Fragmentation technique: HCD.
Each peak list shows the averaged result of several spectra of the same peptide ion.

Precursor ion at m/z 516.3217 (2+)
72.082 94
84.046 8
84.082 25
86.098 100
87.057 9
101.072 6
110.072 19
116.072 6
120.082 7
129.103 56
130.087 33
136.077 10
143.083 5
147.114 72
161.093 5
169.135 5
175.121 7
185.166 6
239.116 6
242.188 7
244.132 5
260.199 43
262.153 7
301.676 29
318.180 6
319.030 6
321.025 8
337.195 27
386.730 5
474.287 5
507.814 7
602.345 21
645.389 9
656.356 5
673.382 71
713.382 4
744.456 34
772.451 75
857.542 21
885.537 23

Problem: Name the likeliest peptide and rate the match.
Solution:
1. RVAFQAVIK - high, 99%

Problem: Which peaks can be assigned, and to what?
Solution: 86.098 = imm L/I | 72.082 = imm V | 772.451 = b7 | 147.114 = y1 | 673.382 = b6 | 129.103 = y1-H2O | 260.199 = y2 | 744.456 = a7 | 130.087 = y1-NH3 | 301.676 = b5²⁺ | 337.195 = b6²⁺ | 84.082 = imm K-NH3 | 885.537 = b8 | 857.542 = a8 | 602.345 = b5 | 645.389 = a6 | 84.046 = imm Q-NH3 | 242.188 = y2-H2O | 120.082 = imm F | 507.814 = precursor-NH3²⁺ | 101.072 = imm Q | 318.180 = int. VAF | 474.287 = b4 | 386.730 = b7²⁺ | 656.356 = b6-NH3

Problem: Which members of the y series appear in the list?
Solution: y1 and y2.

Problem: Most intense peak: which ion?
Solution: Identity of m/z 86.098: imm L/I - the immonium ion of leucine or isoleucine.

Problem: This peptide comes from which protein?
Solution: Large ribosomal subunit protein bL20 (rplT, P0A7L3), residues 33 to 41.

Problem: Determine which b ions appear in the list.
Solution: b4, b5, b6, b7 and b8.